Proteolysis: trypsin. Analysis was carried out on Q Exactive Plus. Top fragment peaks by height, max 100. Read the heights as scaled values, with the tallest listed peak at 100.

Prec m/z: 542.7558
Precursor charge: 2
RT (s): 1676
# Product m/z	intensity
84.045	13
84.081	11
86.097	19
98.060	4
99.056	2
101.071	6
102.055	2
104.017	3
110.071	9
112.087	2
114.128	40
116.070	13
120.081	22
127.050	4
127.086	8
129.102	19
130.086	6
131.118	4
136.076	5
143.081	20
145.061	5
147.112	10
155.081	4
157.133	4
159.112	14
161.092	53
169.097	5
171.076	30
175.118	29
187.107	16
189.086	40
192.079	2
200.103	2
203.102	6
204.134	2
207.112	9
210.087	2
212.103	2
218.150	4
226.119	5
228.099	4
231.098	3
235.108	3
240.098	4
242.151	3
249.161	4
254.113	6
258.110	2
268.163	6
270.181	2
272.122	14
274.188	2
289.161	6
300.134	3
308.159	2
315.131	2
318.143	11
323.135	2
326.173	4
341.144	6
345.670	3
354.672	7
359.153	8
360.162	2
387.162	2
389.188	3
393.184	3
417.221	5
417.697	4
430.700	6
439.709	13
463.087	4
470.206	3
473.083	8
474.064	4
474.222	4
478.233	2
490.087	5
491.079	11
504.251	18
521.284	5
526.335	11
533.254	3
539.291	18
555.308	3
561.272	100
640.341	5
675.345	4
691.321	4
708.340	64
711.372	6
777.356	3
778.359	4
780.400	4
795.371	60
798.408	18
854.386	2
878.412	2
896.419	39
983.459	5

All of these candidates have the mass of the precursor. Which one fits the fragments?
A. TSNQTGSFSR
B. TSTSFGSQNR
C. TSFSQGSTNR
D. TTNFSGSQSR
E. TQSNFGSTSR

B fits best. Matched ions (b and y): 4 for A, 11 for B, 5 for C, 3 for D and 2 for E.

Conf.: 99%
Identified fragments:
m/z 175.118: y(1)
m/z 289.161: y(2)
m/z 417.221: y(3)
m/z 504.251: y(4)
m/z 561.272: y(5)
m/z 708.340: y(6)
m/z 354.672: y(6)^2+
m/z 795.371: y(7)
m/z 896.419: y(8)
m/z 983.459: y(9)
m/z 189.086: b(2)
m/z 345.670: y(6)-18^2+
m/z 777.356: y(7)-18
m/z 389.188: y(7)-18^2+
m/z 878.412: y(8)-18
m/z 439.709: y(8)-18^2+
m/z 171.076: b(2)-18
m/z 272.122: b(3)-18
m/z 359.153: b(4)-18
m/z 161.092: a(2)
m/z 127.050: internal GS-18
m/z 145.061: internal GS
m/z 207.112: internal SF-28
m/z 235.108: internal SF
m/z 387.162: internal GSQN
m/z 84.045: imm. Q-17
m/z 101.071: imm. Q
m/z 112.087: imm. R-17
m/z 120.081: imm. F
Probably co-isolated: VSVSATPGHTK/2 at m/z 542.29, with y(1) 147.112, b(2) 187.107, y(5) 539.291, y(6) 640.341, y(7) 711.372, y(8) 798.408